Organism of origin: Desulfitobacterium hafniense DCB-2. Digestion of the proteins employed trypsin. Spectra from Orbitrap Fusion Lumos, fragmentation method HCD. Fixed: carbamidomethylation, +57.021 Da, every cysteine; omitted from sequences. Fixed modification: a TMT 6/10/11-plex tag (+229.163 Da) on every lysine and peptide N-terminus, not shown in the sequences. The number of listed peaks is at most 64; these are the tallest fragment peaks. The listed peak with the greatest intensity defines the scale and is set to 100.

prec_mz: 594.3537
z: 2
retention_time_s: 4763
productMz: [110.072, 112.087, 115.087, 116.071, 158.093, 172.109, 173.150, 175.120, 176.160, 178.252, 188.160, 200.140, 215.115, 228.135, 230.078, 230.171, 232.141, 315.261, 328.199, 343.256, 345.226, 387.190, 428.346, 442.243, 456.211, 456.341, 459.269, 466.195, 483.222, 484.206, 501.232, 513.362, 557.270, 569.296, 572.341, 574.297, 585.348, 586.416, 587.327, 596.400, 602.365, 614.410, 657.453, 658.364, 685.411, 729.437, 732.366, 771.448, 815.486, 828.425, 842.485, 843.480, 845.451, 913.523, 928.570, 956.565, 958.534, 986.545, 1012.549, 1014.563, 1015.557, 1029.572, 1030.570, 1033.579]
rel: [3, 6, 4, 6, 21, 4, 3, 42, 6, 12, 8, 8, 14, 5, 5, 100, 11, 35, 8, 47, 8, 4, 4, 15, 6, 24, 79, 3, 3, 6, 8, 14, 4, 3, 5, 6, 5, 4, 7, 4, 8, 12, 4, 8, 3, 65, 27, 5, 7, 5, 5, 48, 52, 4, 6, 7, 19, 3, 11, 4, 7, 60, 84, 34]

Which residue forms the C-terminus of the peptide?
Arginine, written R.

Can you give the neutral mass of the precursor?
The expression (m/z − 1.00728) × 2 evaluates to 1186.693 Da.

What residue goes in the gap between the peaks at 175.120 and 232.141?
The match is glycine (G): gap 57.021, residue mass 57.021.

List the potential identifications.
ILGTDNLGR
Reliability: 0.95
Lower-ranked matches: LLGTDNLGR - 0.05

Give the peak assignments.
230.17	tag ion
459.27	y4
729.44	b5
845.45	y8
843.48	b6
343.26	b1
175.12	y1
315.26	a1
732.37	y7
456.34	b2
158.09	y1-NH3
442.24	y4-NH3
513.36	b3
215.12	y2-NH3
614.41	b4
232.14	y2
345.23	y3
200.14	internal-NL-CO
328.20	y3-NH3
956.57	b7
815.49	a6
928.57	a7
574.30	y5
112.09	immonium R-NH3
228.14	internal-NL
230.08	internal-DN
828.43	y8-NH3
585.35	precursor-H2O^2
387.19	internal-LGTD
428.35	a2
586.42	a4
557.27	y5-NH3
596.40	b4-H2O

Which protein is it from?
Binding-protein-dependent transport systems inner membrane component (Dhaf_3019, B8FZY1), residues 108 to 116.

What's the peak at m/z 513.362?
The signal at m/z 513.362 is annotated b3: the first 3 residues (ILG), charge 1+.